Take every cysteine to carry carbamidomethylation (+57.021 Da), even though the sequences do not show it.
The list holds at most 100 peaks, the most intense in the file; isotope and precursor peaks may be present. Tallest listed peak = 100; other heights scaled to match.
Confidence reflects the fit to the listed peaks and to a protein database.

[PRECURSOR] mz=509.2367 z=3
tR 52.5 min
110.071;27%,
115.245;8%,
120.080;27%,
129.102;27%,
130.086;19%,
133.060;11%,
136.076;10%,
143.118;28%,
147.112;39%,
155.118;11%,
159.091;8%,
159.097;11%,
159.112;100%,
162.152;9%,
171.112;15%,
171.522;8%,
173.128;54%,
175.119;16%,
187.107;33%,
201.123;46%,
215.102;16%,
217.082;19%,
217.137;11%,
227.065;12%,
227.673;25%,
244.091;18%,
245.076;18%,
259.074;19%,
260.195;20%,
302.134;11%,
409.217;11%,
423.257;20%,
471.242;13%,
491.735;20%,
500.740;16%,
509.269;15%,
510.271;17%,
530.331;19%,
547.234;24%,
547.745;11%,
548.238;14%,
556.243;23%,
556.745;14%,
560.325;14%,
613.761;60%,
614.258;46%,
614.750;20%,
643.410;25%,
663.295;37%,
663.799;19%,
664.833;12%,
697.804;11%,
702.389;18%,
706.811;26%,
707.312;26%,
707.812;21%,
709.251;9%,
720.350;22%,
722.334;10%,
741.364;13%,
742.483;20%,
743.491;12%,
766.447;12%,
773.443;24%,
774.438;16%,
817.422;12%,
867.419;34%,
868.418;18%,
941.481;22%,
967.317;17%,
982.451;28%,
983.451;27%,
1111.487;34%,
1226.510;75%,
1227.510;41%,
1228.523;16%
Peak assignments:
y(1) +K	147.112
y(2) +L	260.195
y(3) +Y	423.257
y(4) +H	560.325
y(5) +C	720.350
y(6) +F	867.419
y(7) +D	982.451
y(7)++	491.735
y(8) +E	1111.487
y(8)++	556.243
y(9) +D	1226.510
y(9)++	613.761
y(10)++ +V	663.295
y(11)++ +S	706.811
b(2) +LS	201.123
y(1)-H2O	129.102
y(1)-NH3	130.086
y(8)-H2O++	547.234
y(8)-NH3++	547.745
y(11)-H2O++	697.804
a(2)	173.128
int(SV-CO)	159.112
int(SV)	187.107
int(VD)	215.102
int(DE-CO)	217.082
int(DE-H2O)	227.065
int(DE)	245.076
int(SVD)	302.134
Imm-H	110.071
Imm-F	120.080
Imm-Y	136.076
y(8)++ iso1	556.745
y(9)++ iso1	614.258
y(10)++ iso1	663.799
y(11)++ iso1	707.312
y(11)++ iso2	707.812
y(6) iso1	868.418
y(7) iso1	983.451
y(9) iso1	1227.510
y(9) iso2	1228.523
Putative peptide: LSVDEDFCHYLK
Reliability: 99%
Close rivals: none
PTMs: only the fixed ones | Elemental formula: C68H100N16O22S | Matched intensity: 68% | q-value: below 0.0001 | Source protein: Transmembrane protein 87B (TMEM87B, Q96K49) | Taxon: Homo sapiens | Order not shown by the fragments: none

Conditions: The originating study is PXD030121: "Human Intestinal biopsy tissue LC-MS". Source species: Homo sapiens. Experimental condition: material: colon biopsy tissue; clinical group: severe ulcerative colitis; treatment: none (no infliximab history). Cleavage enzyme: trypsin. Fragmentation was carried out by HCD, with Orbitrap Exploris 480 as the instrument.